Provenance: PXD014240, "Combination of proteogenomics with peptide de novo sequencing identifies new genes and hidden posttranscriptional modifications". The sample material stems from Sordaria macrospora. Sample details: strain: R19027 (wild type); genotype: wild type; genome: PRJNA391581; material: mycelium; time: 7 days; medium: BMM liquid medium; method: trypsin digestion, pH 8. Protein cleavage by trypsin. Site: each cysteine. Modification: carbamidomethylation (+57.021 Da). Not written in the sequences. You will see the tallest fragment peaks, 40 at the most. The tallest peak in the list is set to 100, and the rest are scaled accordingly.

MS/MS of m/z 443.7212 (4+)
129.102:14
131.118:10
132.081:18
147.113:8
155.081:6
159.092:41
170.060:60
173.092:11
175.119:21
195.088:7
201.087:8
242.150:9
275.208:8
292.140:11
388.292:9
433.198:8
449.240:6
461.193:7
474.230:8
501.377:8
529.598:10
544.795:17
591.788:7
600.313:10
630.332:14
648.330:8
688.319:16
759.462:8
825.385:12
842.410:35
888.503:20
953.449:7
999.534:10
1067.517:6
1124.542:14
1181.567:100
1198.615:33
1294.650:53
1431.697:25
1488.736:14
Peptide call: WPGHLGGPQPDRPSDR, probability 99%
PTMs: none | Precursor mass error: +0.4 ppm | Cleavages seen: 10 of 15 | Protein's organism: Sordaria macrospora
Ion assignments:
129.102:14 = unassigned
131.118:10 = unassigned
132.081:18 = unassigned
147.113:8 = unassigned
155.081:6 = internal PG
159.092:41 = imm. W
170.060:60 = unassigned
173.092:11 = unassigned
175.119:21 = y1
195.088:7 = internal GH
201.087:8 = unassigned
242.150:9 = unassigned
275.208:8 = unassigned
292.140:11 = internal PGH
388.292:9 = unassigned
433.198:8 = unassigned
449.240:6 = unassigned
461.193:7 = unassigned
474.230:8 = y4
501.377:8 = unassigned
529.598:10 = unassigned
544.795:17 = unassigned
591.788:7 = unassigned
600.313:10 = unassigned
630.332:14 = y5
648.330:8 = b6
688.319:16 = unassigned
759.462:8 = unassigned
825.385:12 = y7-NH3
842.410:35 = y7
888.503:20 = unassigned
953.449:7 = y8-NH3
999.534:10 = unassigned
1067.517:6 = y9
1124.542:14 = y10
1181.567:100 = y11
1198.615:33 = unassigned
1294.650:53 = y12
1431.697:25 = y13
1488.736:14 = y14